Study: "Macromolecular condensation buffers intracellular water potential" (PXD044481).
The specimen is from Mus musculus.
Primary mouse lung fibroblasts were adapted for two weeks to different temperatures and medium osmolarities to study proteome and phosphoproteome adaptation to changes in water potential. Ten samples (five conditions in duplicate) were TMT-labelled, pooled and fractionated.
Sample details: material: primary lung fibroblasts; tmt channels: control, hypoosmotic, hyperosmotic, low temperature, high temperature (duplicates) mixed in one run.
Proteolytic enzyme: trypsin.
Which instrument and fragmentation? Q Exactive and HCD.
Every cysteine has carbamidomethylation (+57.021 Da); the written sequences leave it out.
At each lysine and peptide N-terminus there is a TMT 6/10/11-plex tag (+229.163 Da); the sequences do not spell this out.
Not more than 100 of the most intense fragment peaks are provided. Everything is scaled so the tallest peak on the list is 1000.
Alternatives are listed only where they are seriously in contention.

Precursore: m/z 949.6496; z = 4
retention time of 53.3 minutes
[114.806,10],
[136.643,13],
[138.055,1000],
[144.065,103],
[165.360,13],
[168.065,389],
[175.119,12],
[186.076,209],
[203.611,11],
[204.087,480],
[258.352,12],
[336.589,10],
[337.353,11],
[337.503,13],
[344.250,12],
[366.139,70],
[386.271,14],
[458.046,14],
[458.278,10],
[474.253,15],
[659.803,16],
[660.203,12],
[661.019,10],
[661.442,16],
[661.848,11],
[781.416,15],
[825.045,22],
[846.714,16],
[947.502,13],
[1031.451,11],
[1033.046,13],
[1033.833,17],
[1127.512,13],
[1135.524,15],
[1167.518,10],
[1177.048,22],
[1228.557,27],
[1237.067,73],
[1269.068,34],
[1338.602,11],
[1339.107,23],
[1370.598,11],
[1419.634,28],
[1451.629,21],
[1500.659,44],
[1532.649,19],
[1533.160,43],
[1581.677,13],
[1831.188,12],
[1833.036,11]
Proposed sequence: unknown